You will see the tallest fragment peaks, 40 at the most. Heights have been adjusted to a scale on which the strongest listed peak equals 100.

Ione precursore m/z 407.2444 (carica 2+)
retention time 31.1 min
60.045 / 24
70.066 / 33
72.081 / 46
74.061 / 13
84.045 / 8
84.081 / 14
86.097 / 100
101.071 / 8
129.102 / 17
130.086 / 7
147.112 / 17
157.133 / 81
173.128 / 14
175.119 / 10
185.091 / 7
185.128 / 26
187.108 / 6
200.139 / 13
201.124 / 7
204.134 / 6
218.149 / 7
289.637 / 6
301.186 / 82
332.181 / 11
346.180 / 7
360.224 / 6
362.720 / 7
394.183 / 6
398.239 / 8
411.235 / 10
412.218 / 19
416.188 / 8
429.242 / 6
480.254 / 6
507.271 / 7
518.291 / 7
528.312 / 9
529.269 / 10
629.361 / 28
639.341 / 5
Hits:
* ALTVQPGK - 99%
Modified residues: none; Elemental formula: C36H64N10O11; Error: -1.7 ppm; Share of listed intensity explained: 80%; Cleavages seen: 6 of 7; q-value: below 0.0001; Protein's organism: Amycolatopsis mediterranei; Precursor neutral mass: 812.474 Da; Residues whose order the peaks leave open: A1-L2
Fragment matches:
mz,ion
70.066,imm P
72.081,imm V
74.061,imm T
84.045,imm Q-NH3
84.081,imm K-NH3
86.097,imm L/I
101.071,imm Q
129.102,y1-H2O
130.086,y1-NH3
147.112,y1
157.133,a2
173.128,int. TV-CO
185.128,b2
187.108,y2-NH3
201.124,int. TV
204.134,y2
301.186,y3
362.720,y7-H2O++
398.239,parent-H2O++
411.235,y4-H2O
412.218,y4-NH3
429.242,y4
528.312,y5
629.361,y6

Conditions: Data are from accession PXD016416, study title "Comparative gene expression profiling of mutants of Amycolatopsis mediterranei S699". The origin of the sample is Amycolatopsis mediterranei S699. Peptides were produced with trypsin as the protease. Instrument = Q Exactive.